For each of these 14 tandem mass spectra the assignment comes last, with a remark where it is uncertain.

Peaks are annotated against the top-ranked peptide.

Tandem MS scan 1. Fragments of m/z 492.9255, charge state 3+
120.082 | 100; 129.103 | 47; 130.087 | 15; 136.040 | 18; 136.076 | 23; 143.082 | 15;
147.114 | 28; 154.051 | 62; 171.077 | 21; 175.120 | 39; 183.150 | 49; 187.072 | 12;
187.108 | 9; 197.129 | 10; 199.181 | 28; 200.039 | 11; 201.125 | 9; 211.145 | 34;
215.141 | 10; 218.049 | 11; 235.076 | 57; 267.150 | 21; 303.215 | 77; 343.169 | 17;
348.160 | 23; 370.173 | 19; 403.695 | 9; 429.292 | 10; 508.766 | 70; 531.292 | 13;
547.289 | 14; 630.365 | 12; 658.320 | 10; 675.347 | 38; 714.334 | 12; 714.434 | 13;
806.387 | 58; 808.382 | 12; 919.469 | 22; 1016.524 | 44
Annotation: {"y1+": 175.120, "y2+": 303.215, "y4+": 547.289, "y5+": 675.347, "y6+": 806.387, "y6++": 403.695, "y7+": 919.469, "y8+": 1016.524, "y8++": 508.766, "b2+": 235.076, "b3+": 348.160, "y5-NH3+": 658.320, "b2-CH4SO+": 171.077, "internal IP-CO": 183.150, "internal IP": 211.145}
Peptide: SM(ox)IIPLMQEDKR (99%)
Bond coverage: 9 of 11

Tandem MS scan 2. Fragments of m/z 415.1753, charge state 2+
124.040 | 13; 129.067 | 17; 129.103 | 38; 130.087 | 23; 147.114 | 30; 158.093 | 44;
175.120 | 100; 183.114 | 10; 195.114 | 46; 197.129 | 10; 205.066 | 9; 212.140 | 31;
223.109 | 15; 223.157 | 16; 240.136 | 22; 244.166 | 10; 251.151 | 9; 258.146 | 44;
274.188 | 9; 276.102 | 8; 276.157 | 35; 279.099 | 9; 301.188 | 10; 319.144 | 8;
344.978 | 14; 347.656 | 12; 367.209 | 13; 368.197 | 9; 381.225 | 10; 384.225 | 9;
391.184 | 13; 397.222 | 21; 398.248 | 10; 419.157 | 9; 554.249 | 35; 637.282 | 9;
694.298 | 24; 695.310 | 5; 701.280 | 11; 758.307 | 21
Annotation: {"y1+": 147.114, "y2+": 276.157, "y3+": 391.184, "y4+": 554.249, "y5+": 701.280, "y6+": 758.307, "b2+": 129.067, "b3+": 276.102, "y1-H2O+": 129.103, "y1-NH3+": 130.087, "y2-H2O+": 258.146, "y5-CH4SO+": 637.282}
Peptide: AGM(ox)YDEK (99%)
Bond coverage: 6 of 6

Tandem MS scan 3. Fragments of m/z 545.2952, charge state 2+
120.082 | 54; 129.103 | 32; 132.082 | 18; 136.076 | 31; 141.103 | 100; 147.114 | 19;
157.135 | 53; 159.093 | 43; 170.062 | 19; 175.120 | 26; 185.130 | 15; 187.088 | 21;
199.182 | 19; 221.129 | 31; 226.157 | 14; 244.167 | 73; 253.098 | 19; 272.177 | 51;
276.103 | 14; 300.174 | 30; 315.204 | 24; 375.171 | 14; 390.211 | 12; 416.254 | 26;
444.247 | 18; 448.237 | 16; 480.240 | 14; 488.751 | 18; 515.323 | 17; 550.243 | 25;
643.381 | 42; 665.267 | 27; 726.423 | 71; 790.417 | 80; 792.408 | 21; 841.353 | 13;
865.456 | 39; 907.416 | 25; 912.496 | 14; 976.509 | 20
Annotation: {"y1+": 147.114, "y2+": 244.167, "y3+": 315.204, "y4+": 416.254, "y5+": 515.323, "y6+": 643.381, "y7+": 790.417, "y8+": 976.509, "y8++": 488.751, "b2+": 300.174, "y1-H2O+": 129.103, "y2-H2O+": 226.157, "y7-CH4SO+": 726.423, "y8-CH4SO+": 912.496, "y8-NH3++": 480.240, "a2+": 272.177, "internal M(ox)QV": 375.171, "immonium W": 159.093}
Peptide: IWM(ox)QVTAPK (99%)
Bond coverage: 8 of 8
Organism: Arabidopsis thaliana

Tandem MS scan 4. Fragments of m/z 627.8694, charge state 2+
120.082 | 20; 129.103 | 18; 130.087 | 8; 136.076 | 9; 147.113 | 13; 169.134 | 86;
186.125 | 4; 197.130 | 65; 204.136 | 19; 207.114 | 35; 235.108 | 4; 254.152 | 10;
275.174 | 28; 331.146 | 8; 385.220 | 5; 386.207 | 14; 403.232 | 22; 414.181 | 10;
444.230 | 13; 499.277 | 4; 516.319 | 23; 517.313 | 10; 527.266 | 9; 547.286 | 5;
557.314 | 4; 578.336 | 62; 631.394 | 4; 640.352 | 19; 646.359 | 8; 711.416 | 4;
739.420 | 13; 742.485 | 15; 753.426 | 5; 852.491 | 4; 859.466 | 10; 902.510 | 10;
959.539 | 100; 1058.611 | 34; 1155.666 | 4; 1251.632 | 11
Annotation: {"y1+": 147.113, "y2+": 204.136, "y3+": 275.174, "y4+": 403.232, "y5+": 516.319, "y7+": 742.485, "y8+": 902.510, "y9+": 959.539, "y10+": 1058.611, "y11+": 1155.666, "y11++": 578.336, "b2+": 197.130, "b7+": 739.420, "y1-H2O+": 129.103, "y1-NH3+": 130.087, "y2-H2O+": 186.125, "y4-H2O+": 385.220, "y4-NH3+": 386.207, "a2+": 169.134, "internal PVG": 254.152, "internal GC(cam)L": 331.146, "internal PVGC(cam)": 414.181, "internal GC(cam)LL": 444.230, "internal PVGC(cam)L": 527.266, "internal PVGC(cam)LL": 640.352}
Peptide: VPVGC(cam)LLIQAGK (99%)
Bond coverage: 10 of 11

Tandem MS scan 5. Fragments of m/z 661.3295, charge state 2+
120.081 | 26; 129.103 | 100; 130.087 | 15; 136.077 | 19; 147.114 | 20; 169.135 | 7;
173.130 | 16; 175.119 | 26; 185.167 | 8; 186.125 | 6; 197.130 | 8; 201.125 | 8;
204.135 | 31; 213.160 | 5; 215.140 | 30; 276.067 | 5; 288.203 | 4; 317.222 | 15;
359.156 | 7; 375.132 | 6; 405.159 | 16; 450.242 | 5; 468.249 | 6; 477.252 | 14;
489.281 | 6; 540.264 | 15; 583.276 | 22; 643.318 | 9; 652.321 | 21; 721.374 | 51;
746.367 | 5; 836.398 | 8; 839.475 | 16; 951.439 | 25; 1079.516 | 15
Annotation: {"y1+": 147.114, "y2+": 204.135, "y3+": 317.222, "y4+": 477.252, "y6+": 721.374, "y7+": 836.398, "y8+": 951.439, "y9+": 1079.516, "y9++": 540.264, "y1-H2O+": 129.103, "y1-NH3+": 130.087, "y2-H2O+": 186.125, "b4-H2O+": 468.249, "b5-H2O+": 583.276, "a2+": 215.140, "parent-H2O++": 652.321, "internal KDD": 359.156, "internal PFC(cam)": 405.159, "immonium F": 120.081}
Peptide: EIKDDPFC(cam)LGK (99%)
Bond coverage: 8 of 10

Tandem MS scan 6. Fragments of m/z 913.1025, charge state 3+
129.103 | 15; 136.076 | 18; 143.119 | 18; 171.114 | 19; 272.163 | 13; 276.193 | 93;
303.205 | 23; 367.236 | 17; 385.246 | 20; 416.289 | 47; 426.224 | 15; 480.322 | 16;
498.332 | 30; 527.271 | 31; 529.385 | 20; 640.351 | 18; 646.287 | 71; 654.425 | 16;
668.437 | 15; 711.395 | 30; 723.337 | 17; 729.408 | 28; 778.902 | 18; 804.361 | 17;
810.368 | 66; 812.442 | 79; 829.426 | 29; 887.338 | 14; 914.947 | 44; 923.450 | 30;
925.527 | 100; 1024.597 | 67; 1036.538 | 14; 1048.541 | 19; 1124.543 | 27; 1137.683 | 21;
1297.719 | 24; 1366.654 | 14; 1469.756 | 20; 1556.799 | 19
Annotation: {"y4+": 416.289, "y7+": 729.408, "y10+": 1048.541, "b11+": 1124.543, "b13+": 1366.654, "y1-H2O+": 129.103, "y7-H2O+": 711.395, "immonium Y": 136.076}
Peptide: IRPAVQDDGGDIEYC(cam)GFDPESGIVK (60%)

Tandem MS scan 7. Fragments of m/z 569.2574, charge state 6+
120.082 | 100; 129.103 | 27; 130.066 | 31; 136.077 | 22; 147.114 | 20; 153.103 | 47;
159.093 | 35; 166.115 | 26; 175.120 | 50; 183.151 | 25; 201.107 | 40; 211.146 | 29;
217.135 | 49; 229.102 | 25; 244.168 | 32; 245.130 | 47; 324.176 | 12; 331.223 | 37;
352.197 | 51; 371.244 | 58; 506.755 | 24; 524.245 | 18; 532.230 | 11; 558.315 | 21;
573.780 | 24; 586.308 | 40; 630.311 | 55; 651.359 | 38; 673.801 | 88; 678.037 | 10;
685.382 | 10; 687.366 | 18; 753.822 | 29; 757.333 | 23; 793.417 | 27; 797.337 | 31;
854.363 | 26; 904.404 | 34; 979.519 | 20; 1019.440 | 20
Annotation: {"y1+": 175.120, "y2+": 331.223, "y2++": 166.115, "y6++": 352.197, "y9++": 506.755, "y12++": 673.801, "y13++": 753.822, "y14++": 797.337, "y15++": 854.363, "y18++": 1019.440, "b2+": 211.146, "b5+": 586.308, "b6+": 685.382, "b3-H2O+": 324.176, "a2+": 183.151, "a5+": 558.315, "internal PM-CO": 201.107, "internal PF-CO": 217.135, "internal PM": 229.102, "internal PF": 245.130, "immonium F": 120.082, "immonium W": 159.093}
Peptide: LPMPFVGDELHHSGWNSC(cam)SSC(cam)HGDASVDRR (90%)
Bond coverage: 12 of 29

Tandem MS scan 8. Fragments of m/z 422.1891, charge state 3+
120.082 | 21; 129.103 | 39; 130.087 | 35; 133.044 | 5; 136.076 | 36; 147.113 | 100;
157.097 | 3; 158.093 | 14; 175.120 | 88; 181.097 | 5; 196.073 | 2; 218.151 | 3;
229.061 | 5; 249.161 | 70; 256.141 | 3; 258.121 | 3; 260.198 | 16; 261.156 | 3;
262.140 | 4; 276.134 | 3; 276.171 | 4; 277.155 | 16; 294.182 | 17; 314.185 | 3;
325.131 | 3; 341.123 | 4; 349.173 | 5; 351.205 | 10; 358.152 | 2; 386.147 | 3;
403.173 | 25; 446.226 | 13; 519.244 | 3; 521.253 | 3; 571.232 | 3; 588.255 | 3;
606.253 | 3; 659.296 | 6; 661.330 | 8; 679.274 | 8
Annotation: {"y1+": 147.113, "y2+": 262.140, "y3+": 349.173, "y4+": 446.226, "y5+": 606.253, "b3+": 314.185, "b5+": 588.255, "b6+": 659.296, "y1-H2O+": 129.103, "y1-NH3+": 130.087, "b5-NH3+": 571.232, "immonium C(cam)": 133.044}
Peptide: KGQC(cam)NAC(cam)PSDK (99%)
Bond coverage: 7 of 10
Organism: Arabidopsis thaliana

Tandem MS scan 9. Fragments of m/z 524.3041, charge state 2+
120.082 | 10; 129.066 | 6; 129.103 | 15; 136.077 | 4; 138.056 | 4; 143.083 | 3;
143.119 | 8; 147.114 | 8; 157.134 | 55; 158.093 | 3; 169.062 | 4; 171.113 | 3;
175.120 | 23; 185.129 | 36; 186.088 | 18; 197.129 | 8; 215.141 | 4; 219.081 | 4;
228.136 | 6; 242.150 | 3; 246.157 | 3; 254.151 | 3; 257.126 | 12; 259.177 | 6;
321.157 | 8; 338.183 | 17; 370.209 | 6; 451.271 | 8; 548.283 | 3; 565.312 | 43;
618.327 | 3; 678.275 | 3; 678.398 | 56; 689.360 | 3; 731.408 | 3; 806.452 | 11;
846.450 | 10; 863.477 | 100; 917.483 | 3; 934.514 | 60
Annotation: {"y1+": 175.120, "y2+": 338.183, "y3+": 451.271, "y4+": 565.312, "y5+": 678.398, "y6+": 806.452, "y7+": 863.477, "y8+": 934.514, "b2+": 185.129, "b3+": 242.150, "b4+": 370.209, "y1-NH3+": 158.093, "y2-NH3+": 321.157, "y4-NH3+": 548.283, "y7-NH3+": 846.450, "y8-NH3+": 917.483, "a2+": 157.134, "internal AG": 129.066, "internal GQ": 186.088, "internal IN": 228.136, "internal AGQ": 257.126, "immonium Y": 136.077}
Peptide: LAGQINIYR (99%)
Bond coverage: 8 of 8

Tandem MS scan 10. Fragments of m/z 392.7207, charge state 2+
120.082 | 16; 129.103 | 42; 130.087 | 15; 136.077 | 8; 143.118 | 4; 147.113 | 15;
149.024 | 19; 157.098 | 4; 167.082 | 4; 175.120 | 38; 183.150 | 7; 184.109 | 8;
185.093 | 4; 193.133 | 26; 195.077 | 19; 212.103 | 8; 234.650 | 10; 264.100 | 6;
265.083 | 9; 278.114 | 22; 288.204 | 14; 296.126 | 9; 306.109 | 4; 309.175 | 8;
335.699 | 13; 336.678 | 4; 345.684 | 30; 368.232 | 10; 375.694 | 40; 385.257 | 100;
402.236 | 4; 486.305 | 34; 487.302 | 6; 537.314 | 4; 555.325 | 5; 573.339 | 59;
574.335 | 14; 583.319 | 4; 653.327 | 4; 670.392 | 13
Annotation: {"y1+": 175.120, "y2+": 288.204, "y3+": 385.257, "y4+": 486.305, "y5+": 573.339, "y6+": 670.392, "y6++": 335.699, "b2+": 212.103, "y3-NH3+": 368.232, "y4-H2O++": 234.650, "y5-H2O+": 555.325, "b2-NH3+": 195.077, "a2+": 184.109, "internal PS-CO": 157.098, "internal PS-H2O": 167.082, "internal PS": 185.093}
Peptide: NPSTPIR (99%)
Bond coverage: 6 of 6

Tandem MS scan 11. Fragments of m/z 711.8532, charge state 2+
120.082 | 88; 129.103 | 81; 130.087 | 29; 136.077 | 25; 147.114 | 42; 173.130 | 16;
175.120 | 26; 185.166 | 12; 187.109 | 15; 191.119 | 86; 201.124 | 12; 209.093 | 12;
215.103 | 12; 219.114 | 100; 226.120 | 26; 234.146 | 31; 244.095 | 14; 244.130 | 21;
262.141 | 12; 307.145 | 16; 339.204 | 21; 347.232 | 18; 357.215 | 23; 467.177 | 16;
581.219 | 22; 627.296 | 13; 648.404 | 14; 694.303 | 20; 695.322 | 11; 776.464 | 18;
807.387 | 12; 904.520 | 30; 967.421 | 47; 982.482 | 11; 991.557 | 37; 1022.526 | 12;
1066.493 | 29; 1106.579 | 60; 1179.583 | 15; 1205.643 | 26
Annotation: {"y1+": 147.114, "y2+": 307.145, "y3+": 467.177, "y4+": 581.219, "y5+": 694.303, "y6+": 807.387, "y7+": 967.421, "y8+": 1066.493, "y9+": 1179.583, "b2+": 244.130, "b3+": 357.215, "y1-H2O+": 129.103, "y1-NH3+": 130.087, "b2-H2O+": 226.120, "b3-H2O+": 339.204}
Peptide: DKLVC(cam)ILNC(cam)C(cam)K (99%)
Bond coverage: 9 of 10

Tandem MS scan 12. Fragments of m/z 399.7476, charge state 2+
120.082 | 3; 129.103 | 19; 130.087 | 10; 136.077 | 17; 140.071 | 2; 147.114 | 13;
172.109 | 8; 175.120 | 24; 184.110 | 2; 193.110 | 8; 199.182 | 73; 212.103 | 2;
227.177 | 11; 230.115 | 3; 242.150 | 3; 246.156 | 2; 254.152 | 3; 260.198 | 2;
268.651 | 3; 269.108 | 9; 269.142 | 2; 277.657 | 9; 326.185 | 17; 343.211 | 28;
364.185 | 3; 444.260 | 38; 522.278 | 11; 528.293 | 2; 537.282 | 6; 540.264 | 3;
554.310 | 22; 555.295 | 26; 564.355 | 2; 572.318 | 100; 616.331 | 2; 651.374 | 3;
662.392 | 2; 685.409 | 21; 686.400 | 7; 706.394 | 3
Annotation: {"y1+": 175.120, "y2+": 246.156, "y3+": 343.211, "y4+": 444.260, "y5+": 572.318, "y6+": 685.409, "b2+": 227.177, "y3-NH3+": 326.185, "y5-H2O+": 554.310, "y5-NH3+": 555.295, "y5-H2O++": 277.657, "a2+": 199.182, "internal QT-H2O": 212.103, "internal QT": 230.115, "internal LQ": 242.150}
Peptide: LLQTPAR (99%)
Bond coverage: 6 of 6

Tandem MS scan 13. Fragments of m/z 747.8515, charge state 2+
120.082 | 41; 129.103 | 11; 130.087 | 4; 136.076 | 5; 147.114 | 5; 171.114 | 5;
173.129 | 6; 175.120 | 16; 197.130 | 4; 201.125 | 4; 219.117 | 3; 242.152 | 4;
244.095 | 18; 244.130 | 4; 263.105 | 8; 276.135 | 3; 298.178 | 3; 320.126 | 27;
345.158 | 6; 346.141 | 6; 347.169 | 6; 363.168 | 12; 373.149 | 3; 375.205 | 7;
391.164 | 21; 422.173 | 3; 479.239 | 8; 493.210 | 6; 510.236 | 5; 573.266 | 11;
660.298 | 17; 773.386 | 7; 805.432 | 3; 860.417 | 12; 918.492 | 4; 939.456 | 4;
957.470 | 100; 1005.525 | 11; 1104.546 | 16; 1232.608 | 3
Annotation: {"y1+": 175.120, "y3+": 347.169, "y5+": 573.266, "y6+": 660.298, "y7+": 773.386, "y8+": 860.417, "y9+": 957.470, "y9++": 479.239, "y10+": 1104.546, "y12+": 1232.608, "b2+": 263.105, "b3+": 320.126, "b4+": 391.164, "y9-H2O+": 939.456, "b4-H2O+": 373.149, "a4+": 363.168, "internal SI-CO": 173.129, "internal SI": 201.125, "internal DGA": 244.095, "internal GAF": 276.135, "internal PSI": 298.178, "immonium F": 120.082}
Peptide: FDGAFPSISPEGDR (99%)
Bond coverage: 10 of 13
Organism: Arabidopsis thaliana

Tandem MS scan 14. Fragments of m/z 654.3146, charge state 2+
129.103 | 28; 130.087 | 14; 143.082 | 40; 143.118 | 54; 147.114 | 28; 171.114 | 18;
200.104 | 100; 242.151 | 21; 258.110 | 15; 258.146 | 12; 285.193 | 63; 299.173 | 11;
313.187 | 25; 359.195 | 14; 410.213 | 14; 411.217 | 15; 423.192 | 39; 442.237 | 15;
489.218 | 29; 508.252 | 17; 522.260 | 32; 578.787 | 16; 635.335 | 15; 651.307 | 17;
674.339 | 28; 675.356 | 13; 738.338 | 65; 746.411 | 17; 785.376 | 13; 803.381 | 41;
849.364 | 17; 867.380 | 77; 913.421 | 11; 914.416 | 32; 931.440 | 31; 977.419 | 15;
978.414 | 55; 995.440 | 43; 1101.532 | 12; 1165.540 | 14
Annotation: {"y1+": 147.114, "y3+": 423.192, "y4+": 522.260, "y5+": 651.307, "y6+": 738.338, "y7+": 867.380, "y8+": 995.440, "y10+": 1165.540, "b2+": 143.082, "b3+": 200.104, "b4+": 313.187, "y1-H2O+": 129.103, "y1-NH3+": 130.087, "y2-H2O+": 258.146, "y3-CH4SO+": 359.195, "y6-CH4SO+": 674.339, "y7-CH4SO+": 803.381, "y7-H2O+": 849.364, "y8-CH4SO+": 931.440, "y8-H2O+": 977.419, "y8-NH3+": 978.414, "y8-H2O++": 489.218, "a4+": 285.193, "internal GL-CO": 143.118, "internal GL": 171.114, "internal LQ": 242.151, "internal QE": 258.110, "internal GLQ": 299.173}
Peptide: AAGLQESEVM(ox)EK (99%)
Bond coverage: 9 of 11

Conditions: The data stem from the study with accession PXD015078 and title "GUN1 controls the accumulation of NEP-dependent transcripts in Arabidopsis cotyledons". Sample organism: Arabidopsis thaliana. Digested with trypsin. These spectra were measured on Q Exactive.